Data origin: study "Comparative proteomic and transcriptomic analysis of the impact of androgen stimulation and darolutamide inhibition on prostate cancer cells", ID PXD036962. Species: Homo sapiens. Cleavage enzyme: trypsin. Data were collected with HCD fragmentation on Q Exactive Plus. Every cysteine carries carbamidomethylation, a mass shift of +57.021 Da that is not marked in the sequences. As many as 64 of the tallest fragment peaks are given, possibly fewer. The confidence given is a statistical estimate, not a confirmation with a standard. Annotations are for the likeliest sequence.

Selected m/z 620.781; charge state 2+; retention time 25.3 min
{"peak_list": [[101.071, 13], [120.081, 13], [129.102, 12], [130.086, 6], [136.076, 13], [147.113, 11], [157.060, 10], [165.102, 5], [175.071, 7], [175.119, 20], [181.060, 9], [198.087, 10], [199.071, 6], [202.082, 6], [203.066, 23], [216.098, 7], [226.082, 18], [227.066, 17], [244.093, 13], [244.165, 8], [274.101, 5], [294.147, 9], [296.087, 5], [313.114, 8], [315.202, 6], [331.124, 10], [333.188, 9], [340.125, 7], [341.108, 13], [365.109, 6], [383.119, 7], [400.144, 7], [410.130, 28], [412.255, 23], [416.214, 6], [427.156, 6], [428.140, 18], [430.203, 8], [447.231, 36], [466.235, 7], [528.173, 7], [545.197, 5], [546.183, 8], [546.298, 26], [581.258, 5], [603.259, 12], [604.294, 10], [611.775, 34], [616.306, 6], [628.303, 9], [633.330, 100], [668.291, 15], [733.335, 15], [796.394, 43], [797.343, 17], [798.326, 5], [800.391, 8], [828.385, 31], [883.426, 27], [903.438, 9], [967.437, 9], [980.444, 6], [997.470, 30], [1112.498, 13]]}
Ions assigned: 101.071: a1 | 136.076: imm Y | 175.119: y1 | 202.082: internal NS | 216.098: a2 | 226.082: b2-H2O | 227.066: b2-NH3 | 244.093: b2 | 333.188: y3 | 340.125: b3-H2O | 341.108: b3-NH3 | 427.156: b4-H2O | 428.140: b4-NH3 | 430.203: y4-NH3 | 447.231: y4 | 546.298: y5 | 611.775: parent-H2O^2+ | 616.306: y6-NH3 | 633.330: y6 | 796.394: y7 | 883.426: y8 | 980.444: y9-NH3 | 997.470: y9 | 1112.498: y10
Rank 1: QDNSYSVNSAR - 99%
Mods: none
Chemical formula: C49H77N17O21
Species: Homo sapiens
Order taken from the database: S9-A10
Likely interfering peptide: RNEIDAEPPAK, charge 2, m/z 620.32; its peaks: 147.113: y1 | 315.202: y3 | 412.255: y4 | 628.303: b5 | 828.385: b7